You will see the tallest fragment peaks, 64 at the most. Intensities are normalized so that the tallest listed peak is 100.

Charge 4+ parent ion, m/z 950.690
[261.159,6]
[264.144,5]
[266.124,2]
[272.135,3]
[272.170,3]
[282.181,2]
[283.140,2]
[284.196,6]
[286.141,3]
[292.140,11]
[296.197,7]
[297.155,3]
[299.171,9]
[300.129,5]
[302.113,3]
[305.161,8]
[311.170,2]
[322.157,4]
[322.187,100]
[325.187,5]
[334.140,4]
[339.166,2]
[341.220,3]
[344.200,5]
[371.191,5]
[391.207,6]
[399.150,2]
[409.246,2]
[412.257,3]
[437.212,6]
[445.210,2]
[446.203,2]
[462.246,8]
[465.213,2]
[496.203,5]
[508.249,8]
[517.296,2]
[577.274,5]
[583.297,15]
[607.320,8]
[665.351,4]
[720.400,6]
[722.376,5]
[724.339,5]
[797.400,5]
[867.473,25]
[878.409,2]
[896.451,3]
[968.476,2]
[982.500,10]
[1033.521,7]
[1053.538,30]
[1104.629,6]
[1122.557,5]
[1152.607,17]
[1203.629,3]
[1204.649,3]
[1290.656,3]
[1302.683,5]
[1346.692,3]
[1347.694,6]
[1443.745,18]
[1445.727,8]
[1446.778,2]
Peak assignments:
* 261.159 = internal FL
* 284.196 = internal LLG
* 286.141 = internal VAD
* 292.140 = internal PGH
* 305.161 = y2-NH3
* 322.187 = y2
* 334.140 = internal ADF
* 391.207 = internal PGHV
* 437.212 = y3
* 462.246 = internal PGHVA
* 508.249 = y4
* 577.274 = internal PGHVAD
* 607.320 = y5
* 720.400 = y6
* 722.376 = y13 2+
* 867.473 = y7
* 982.500 = y8
* 1053.538 = y9
* 1152.607 = y10
* 1346.692 = y12
* 1443.745 = y13
Assignment: NASNSC(cam)TVLSLLGAPC(cam)AFM(ox)GSMAPGHVADFLVADFR
Assignment confidence: low
Could also be: NASNSC(cam)TVLSLLGAPC(cam)AFMGSM(ox)APGHVADFLVADFR (low)
Positional isomers that this scan does not fully resolve.
Protein's organism: Homo sapiens
Precursor neutral mass: 3798.731 Da

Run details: The origin of the sample is Homo sapiens. Conditions of this sample: material: urinary exosomes. Fragmentation mode: HCD.